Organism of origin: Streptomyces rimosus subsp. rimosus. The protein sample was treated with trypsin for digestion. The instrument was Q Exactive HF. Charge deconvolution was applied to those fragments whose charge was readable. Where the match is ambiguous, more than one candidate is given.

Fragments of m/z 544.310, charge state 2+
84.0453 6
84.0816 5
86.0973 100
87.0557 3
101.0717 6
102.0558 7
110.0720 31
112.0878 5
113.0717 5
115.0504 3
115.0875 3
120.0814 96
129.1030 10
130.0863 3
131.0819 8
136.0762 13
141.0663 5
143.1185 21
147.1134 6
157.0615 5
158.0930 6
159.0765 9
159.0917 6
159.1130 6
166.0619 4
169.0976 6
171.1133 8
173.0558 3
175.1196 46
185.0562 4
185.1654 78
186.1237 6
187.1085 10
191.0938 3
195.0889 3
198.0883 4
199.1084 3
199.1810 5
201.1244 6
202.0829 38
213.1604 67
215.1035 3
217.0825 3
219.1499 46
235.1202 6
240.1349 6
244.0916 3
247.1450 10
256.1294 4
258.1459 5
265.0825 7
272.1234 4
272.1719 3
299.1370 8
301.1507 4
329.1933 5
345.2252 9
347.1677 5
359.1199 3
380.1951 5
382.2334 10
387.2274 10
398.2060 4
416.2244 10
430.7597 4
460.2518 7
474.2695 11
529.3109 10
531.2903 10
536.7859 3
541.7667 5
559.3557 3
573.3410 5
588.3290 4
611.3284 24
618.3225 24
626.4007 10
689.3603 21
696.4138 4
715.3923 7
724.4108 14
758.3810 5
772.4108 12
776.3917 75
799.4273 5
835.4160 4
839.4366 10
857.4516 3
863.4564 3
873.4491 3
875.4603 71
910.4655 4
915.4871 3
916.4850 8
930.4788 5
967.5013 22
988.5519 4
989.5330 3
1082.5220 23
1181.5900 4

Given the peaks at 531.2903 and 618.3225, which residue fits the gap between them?
The match is serine (S): gap 87.0322, residue mass 87.0320.

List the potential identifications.
1) VLVSASALGDR - 99%

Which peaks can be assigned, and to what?
86.0973,immonium L/I
185.1654,a2
776.3917,y8
875.4603,y9
213.1604,b2
175.1196,y1
618.3225,y6
143.1185,internal LG-CO
689.3603,y7
531.2903,y5
187.1085,internal VS
159.0765,internal SA
171.1133,internal LG
131.0819,internal SA-CO
460.2518,y4
158.0930,y1-NH3
159.1130,internal VS-CO
240.1349,internal VSA-H2O
169.0976,internal VS-H2O
258.1459,internal VSA
112.0878,immonium R-NH3
347.1677,y3
758.3810,y8-H2O
141.0663,internal SA-H2O
301.1507,y6-NH3 2+
988.5519,y10
857.4516,y9-H2O
173.0558,internal GD

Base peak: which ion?
Ion immonium L/I is the peak at m/z 86.0973: the immonium ion of leucine or isoleucine.

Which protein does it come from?
histidine kinase (kdpD2, A0ABY3YWL3), residues 756 to 766.

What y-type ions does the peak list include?
y1, y3, y4, y5, y6, y7, y8, y9 and y10.

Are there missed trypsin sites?
No site was missed.